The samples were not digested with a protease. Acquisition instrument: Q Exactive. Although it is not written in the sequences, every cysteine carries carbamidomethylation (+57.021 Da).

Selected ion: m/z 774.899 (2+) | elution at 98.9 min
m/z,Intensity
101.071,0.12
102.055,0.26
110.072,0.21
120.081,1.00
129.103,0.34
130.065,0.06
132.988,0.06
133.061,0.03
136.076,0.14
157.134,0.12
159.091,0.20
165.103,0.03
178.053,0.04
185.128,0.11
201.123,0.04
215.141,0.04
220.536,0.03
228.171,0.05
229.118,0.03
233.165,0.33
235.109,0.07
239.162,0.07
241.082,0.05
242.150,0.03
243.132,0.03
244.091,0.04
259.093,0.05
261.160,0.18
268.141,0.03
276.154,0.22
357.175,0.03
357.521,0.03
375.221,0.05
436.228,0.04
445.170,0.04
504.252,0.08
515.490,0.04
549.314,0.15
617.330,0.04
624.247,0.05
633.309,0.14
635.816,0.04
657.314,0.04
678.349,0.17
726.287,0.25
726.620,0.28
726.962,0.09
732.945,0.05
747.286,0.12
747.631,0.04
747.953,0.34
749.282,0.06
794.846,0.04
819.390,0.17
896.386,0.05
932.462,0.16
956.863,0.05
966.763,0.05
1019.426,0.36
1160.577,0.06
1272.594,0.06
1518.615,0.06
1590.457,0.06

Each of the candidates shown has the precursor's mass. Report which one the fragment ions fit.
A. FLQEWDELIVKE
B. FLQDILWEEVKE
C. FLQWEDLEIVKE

Candidate B, FLQDILWEEVKE. Matched ions (b and y): 4 for A, 9 for B and 5 for C.

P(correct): 99%
Fragment annotation: {"Q immonium": 101.071, "E immonium": 102.055, "F immonium": 120.081, "W immonium": 159.091, "a2+": 233.165, "b2+": 261.160, "y2+": 276.154, "LQD internal": 357.175, "y3+": 375.221, "WEE internal": 445.170, "b4+": 504.252, "b5+": 617.330, "y5+": 633.309, "y10-H2O++": 635.816, "y6+": 819.390, "y7+": 932.462, "y9+": 1160.577}